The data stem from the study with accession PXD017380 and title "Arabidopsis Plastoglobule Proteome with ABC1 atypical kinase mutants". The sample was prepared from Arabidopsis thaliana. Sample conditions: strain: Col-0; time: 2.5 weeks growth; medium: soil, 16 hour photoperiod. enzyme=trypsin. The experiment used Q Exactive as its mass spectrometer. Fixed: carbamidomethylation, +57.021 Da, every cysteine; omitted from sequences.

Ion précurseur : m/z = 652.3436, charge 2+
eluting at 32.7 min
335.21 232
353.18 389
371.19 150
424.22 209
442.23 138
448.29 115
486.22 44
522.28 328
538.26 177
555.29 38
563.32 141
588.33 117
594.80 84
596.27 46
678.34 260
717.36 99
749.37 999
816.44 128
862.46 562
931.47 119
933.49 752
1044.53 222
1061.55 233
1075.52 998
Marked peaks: 749.37 y7, 933.49 y9, 862.46 y8, 353.18 b3-H2O, 522.28 y10-H2O++, 678.34 y6, 1061.55 y10, 1044.53 y10-NH3, 424.22 b4-H2O, 371.19 b3, 442.23 b4
Shortlist:
#1 EIQAIADDITSK [strong]
Modifications: none
Precursor mass error: +4.6 ppm
Source protein: Cytochrome b6 (petB, P56773)
Species: Arabidopsis thaliana
Neutral mass: 1302.673 Da
Order not shown by the fragments: E1-I2, D7-K12